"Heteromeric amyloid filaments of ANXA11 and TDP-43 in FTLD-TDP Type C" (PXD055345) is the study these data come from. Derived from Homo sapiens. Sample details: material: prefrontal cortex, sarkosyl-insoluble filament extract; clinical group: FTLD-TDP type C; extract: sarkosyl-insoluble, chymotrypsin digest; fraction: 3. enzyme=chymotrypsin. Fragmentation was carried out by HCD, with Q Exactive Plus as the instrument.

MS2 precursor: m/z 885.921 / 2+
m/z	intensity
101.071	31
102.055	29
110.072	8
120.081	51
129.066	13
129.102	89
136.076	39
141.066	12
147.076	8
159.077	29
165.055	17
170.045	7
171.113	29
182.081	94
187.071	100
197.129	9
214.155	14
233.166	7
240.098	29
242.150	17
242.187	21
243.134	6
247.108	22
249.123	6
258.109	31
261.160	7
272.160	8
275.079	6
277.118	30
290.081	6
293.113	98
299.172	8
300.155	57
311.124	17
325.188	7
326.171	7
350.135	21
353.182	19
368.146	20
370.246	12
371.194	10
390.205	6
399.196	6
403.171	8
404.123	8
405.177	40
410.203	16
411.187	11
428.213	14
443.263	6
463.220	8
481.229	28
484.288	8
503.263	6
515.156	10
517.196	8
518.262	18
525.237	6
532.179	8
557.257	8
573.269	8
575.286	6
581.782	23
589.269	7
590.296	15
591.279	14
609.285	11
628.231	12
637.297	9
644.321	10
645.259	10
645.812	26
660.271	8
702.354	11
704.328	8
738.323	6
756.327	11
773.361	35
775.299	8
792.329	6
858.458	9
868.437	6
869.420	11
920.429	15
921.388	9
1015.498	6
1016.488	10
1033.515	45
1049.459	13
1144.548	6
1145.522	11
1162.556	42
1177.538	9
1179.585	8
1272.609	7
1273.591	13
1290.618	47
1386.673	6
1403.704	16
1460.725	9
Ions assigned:
y1 +Y: 182.081
y2 +E: 311.124
y3 +G: 368.146
y4 +L: 481.229
y5 +Q: 609.285
b2 +IK: 242.187
b3 +Q: 370.246
b4 +N: 484.288
b5 +C(cam): 644.321
b6 +E: 773.361
b8 +LF: 1033.515
b9 +E: 1162.556
b9^2+: 581.782
b10 +Q: 1290.618
b10^2+: 645.812
b11 +L: 1403.704
b11^2+: 702.354
b12 +G: 1460.725
y2-H2O: 293.113
y3-H2O: 350.135
y4-H2O: 463.220
y5-H2O: 591.279
b7-H2O: 868.437
b7-NH3: 869.420
b8-H2O: 1015.498
b8-NH3: 1016.488
b9-H2O: 1144.548
b9-NH3: 1145.522
b9-NH3^2+: 573.269
b10-H2O: 1272.609
b10-NH3: 1273.591
b10-NH3^2+: 637.297
b11-NH3: 1386.673
GE-CO internal: 159.077
LG internal: 171.113
GE internal: 187.071
QL-CO internal: 214.155
LF-CO internal: 233.166
EQ-H2O internal: 240.098
QL internal: 242.150
EL internal: 243.134
FE-CO internal: 249.123
EQ internal: 258.109
LF internal: 261.160
NC(cam) internal: 275.079
FE internal: 277.118
C(cam)E internal: 290.081
QLG internal: 299.172
LGE internal: 300.155
EQL-H2O internal: 353.182
EQL internal: 371.194
ELF internal: 390.205
NC(cam)E internal: 404.123
FEQ internal: 405.177
EQLG internal: 428.213
LFEQ internal: 518.262
QNC(cam)E internal: 532.179
Imm-Q: 101.071
Imm-E: 102.055
Imm-F: 120.081
Imm-Y: 136.076
Suggested sequence: IKQNC(cam)ELFEQLGEY
Probability correct: 95%
Alternative assignments: n/a
Monoisotopic mass: 1769.8294 Da | Matched intensity: 75% | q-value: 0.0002 | Protein match: Albumin (ALB, P02768) | Species: Homo sapiens | Residues the ladder does not order: I1-K2, L7-F8